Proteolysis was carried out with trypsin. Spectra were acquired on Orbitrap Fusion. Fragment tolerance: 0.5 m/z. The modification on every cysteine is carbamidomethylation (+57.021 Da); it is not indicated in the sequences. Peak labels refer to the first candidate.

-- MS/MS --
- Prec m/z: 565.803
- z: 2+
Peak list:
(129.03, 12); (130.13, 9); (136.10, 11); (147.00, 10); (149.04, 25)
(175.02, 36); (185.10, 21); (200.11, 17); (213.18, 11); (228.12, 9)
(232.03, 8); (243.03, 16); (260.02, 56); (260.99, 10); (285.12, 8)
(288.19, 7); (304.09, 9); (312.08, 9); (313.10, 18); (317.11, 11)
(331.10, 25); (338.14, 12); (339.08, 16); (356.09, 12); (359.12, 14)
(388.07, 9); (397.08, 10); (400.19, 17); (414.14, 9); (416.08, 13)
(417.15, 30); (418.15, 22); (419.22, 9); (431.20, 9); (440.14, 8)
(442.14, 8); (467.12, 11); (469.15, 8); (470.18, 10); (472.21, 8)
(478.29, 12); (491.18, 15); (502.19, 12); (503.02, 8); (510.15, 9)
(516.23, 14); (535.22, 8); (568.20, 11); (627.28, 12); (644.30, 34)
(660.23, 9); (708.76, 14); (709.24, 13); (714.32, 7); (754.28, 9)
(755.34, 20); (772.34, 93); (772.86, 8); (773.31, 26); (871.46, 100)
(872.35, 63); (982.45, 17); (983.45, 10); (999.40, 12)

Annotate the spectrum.
175.02 y1 +R, 304.09 y2 +E, 417.15 y3 +I, 516.23 y4 +V, 644.30 y5 +Q, 772.34 y6 +Q, 871.46 y7 +V, 999.40 y8 +Q, 260.02 b2 +MQ, 359.12 b3 +V, 714.32 b6 +QQV, 400.19 y3-NH3, 627.28 y5-NH3, 755.34 y6-NH3, 982.45 y8-NH3, 243.03 b2-NH3, 469.15 b4-H2O, 470.18 b4-NH3, 232.03 a2, 331.10 a3, 872.35 y7 iso1, 983.45 y8-NH3 iso1

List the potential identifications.
MQVQQVIER
Probability: 0.99

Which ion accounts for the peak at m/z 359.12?
The ion b3 accounts for m/z 359.12: the first 3 residues (MQV), charge 1+.

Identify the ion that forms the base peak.
The peak at m/z 871.46 is y7: the last 7 residues (VQQVIER), charge 1+.